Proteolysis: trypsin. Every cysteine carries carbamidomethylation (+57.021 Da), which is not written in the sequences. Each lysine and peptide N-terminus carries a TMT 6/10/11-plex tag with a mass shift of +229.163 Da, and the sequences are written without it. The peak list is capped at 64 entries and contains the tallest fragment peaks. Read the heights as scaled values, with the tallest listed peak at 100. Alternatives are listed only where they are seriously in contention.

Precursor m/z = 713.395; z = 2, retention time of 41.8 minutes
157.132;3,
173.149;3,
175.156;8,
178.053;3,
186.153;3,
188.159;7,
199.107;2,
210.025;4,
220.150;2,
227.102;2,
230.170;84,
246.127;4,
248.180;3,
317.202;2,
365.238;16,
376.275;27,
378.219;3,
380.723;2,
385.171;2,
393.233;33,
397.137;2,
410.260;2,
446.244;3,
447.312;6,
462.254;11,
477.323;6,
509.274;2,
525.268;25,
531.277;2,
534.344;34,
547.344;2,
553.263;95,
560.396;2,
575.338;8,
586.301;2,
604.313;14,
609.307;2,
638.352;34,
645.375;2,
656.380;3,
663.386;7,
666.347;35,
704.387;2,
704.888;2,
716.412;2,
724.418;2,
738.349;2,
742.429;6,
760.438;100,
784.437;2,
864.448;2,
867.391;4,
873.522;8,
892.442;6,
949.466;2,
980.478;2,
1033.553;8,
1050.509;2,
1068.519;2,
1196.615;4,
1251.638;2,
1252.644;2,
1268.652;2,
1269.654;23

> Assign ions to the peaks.
199.107 internal PE-CO, 227.102 internal PE, 230.170 tag ion, 365.238 a1+, 376.275 y1+, 380.723 y5++, 385.171 internal PEGT, 393.233 b1+, 477.323 y2+, 525.268 a2+, 534.344 y3+, 553.263 b2+, 638.352 a3+, 645.375 y4-H2O+, 663.386 y4+, 666.347 b3+, 704.387 precursor-H2O++, 704.888 precursor-H2O++ iso1, 742.429 y5-H2O+, 760.438 y5+, 864.448 a5+, 873.522 y6+, 892.442 b5+, 949.466 b6+, 1033.553 y7+, 1050.509 b7+

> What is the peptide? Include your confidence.
YCIPEGTK (0.99)

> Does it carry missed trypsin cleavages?
No site was missed.